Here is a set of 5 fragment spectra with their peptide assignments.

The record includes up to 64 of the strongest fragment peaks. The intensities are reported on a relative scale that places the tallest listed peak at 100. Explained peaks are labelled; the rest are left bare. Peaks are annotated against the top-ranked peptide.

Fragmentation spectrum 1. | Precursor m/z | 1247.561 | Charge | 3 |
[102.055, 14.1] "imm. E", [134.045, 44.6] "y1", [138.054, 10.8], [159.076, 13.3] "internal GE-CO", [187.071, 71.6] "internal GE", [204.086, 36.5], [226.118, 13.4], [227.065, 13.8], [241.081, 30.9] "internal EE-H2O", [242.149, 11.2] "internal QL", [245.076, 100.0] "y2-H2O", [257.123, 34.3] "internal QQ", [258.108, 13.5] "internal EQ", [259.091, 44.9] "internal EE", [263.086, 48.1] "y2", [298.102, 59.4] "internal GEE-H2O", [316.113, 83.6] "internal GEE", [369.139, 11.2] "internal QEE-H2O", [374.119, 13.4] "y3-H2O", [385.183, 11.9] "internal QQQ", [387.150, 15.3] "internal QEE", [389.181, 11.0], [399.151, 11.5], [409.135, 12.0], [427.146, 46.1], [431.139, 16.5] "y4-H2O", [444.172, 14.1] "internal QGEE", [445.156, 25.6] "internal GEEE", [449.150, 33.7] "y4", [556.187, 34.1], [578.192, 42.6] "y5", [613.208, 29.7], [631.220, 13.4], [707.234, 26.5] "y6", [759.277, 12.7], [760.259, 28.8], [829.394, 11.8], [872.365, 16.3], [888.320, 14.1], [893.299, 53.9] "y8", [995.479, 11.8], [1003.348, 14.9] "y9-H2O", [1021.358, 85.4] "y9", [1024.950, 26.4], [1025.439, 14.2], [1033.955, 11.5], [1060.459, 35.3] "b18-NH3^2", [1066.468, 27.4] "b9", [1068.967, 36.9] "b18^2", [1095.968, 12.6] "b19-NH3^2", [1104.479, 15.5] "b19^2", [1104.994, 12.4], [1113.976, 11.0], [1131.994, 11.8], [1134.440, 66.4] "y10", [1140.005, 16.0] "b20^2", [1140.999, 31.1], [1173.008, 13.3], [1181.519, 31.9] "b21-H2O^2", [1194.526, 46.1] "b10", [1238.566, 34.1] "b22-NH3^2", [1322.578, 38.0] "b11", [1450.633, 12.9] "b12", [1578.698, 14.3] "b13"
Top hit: AAC[Carbamidomethyl]EQLHQQQQQQQEETAAATLLLQGEEEGEED picked at isotope +1, probability 90%
Calculated monoisotopic mass: 3738.6551 Da
Share of listed intensity explained: 74%
Cleavages seen: 16 of 32
Observed mass: 3739.661 Da (M+1 peak)

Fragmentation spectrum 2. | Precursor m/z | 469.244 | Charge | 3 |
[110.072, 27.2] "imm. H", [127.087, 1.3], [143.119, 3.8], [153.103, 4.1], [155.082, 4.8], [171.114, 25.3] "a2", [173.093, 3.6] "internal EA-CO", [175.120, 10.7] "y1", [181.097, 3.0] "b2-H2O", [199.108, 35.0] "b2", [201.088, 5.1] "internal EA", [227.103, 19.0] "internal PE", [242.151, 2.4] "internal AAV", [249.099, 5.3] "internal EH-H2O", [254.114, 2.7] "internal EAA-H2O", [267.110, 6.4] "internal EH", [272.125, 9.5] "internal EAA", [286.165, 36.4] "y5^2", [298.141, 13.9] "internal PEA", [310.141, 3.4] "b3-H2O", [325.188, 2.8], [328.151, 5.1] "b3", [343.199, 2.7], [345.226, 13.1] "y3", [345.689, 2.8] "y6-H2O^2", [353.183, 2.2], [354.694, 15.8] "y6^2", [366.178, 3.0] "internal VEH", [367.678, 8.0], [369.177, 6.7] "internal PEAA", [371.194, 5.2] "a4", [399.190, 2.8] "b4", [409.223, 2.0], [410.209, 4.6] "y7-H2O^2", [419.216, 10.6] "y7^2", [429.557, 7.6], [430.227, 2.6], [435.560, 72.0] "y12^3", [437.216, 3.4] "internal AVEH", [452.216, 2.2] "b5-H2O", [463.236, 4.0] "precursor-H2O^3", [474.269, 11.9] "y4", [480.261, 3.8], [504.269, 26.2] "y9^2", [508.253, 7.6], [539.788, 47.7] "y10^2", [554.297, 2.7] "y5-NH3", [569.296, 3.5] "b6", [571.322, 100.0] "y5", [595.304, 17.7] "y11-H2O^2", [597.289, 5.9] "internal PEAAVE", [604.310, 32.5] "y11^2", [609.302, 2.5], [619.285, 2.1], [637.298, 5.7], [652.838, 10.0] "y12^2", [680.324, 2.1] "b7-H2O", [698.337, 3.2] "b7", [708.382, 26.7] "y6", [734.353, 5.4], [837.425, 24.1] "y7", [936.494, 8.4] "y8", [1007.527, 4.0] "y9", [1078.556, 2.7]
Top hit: TPEAAVEHPEAVR, probability 99%
Calculated monoisotopic mass: 1404.6997 Da
Share of listed intensity explained: 91%
Cleavages seen: 11 of 12
Observed mass: 1404.710 Da

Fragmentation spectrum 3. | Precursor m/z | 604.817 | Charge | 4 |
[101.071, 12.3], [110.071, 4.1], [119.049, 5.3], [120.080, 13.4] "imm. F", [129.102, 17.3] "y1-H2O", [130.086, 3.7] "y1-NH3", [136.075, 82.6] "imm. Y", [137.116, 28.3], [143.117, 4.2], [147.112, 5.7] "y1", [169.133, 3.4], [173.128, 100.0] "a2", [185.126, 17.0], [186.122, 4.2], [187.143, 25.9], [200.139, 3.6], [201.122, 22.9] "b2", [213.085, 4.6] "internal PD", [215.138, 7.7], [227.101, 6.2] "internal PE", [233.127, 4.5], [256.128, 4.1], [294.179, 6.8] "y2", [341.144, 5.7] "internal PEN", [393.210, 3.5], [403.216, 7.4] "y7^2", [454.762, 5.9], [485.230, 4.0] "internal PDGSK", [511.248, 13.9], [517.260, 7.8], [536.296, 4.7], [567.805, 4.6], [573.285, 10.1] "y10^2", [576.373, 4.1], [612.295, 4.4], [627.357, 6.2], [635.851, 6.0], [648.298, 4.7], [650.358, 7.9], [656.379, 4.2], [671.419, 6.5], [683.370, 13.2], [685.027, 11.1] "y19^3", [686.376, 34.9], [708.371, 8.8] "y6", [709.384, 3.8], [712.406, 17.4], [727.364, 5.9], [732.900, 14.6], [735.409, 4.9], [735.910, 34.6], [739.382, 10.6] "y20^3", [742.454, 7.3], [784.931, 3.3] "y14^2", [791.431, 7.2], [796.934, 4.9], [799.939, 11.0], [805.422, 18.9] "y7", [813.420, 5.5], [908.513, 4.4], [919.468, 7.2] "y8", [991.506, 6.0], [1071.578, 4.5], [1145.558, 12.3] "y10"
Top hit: SLYPDGSKPVKVPENPPSMVFK, probability 90%
Calculated monoisotopic mass: 2415.2508 Da
Share of listed intensity explained: 48%
Cleavages seen: 9 of 21
Observed mass: 2415.239 Da

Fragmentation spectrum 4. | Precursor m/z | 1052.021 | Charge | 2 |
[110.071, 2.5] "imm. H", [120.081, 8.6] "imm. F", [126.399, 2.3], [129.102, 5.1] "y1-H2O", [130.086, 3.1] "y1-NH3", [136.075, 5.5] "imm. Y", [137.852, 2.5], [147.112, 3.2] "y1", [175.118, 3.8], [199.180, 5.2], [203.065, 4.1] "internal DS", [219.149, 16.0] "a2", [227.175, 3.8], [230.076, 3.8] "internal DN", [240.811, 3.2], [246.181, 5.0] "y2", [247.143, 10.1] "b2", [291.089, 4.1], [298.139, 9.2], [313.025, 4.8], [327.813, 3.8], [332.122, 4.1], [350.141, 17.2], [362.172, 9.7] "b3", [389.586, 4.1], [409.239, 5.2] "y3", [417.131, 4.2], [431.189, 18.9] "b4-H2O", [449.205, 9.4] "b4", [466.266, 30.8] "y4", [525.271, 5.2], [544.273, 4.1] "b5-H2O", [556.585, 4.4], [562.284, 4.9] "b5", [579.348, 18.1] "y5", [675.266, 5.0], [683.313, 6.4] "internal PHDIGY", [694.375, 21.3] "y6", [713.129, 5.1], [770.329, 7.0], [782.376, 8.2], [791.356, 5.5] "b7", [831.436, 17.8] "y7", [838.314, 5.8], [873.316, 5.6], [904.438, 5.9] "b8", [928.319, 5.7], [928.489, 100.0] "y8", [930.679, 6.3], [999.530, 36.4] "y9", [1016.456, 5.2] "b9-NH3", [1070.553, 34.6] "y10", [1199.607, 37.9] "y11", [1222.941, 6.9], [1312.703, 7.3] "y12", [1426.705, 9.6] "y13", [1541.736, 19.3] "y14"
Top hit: VFDSIDNLEAAPHDIGYVK, probability 99%
Calculated monoisotopic mass: 2102.0320 Da
Share of listed intensity explained: 78%
Cleavages seen: 17 of 18
Observed mass: 2102.027 Da

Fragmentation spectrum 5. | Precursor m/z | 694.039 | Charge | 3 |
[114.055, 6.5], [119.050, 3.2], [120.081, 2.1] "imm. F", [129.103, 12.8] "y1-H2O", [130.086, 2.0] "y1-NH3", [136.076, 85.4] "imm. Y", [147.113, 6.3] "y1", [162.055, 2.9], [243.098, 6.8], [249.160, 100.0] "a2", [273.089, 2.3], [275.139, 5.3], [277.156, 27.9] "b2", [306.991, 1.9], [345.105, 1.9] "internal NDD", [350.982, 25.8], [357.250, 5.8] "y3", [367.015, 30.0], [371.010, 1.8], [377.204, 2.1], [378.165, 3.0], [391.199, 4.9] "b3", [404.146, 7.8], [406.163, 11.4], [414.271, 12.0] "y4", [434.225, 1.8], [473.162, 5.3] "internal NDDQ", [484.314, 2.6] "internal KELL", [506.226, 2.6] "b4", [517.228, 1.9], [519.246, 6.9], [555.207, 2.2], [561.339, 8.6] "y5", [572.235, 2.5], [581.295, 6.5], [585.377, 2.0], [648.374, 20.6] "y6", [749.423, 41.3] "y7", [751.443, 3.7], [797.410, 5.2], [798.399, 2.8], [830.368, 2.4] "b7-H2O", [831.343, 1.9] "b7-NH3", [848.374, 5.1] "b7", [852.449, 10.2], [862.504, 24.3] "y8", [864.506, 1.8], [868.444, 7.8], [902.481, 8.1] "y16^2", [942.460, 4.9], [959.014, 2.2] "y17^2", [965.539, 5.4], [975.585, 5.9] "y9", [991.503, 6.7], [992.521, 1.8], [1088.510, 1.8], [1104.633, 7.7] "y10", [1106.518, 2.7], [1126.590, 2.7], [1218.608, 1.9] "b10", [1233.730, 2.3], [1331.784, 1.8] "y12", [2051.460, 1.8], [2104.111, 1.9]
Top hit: YLNDDQVKELLTSFGPLK, probability 99%
Calculated monoisotopic mass: 2079.0888 Da
Share of listed intensity explained: 67%
Cleavages seen: 15 of 17
Observed mass: 2079.095 Da

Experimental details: The specimen is from Homo sapiens. MS2 fragmentation method: HCD.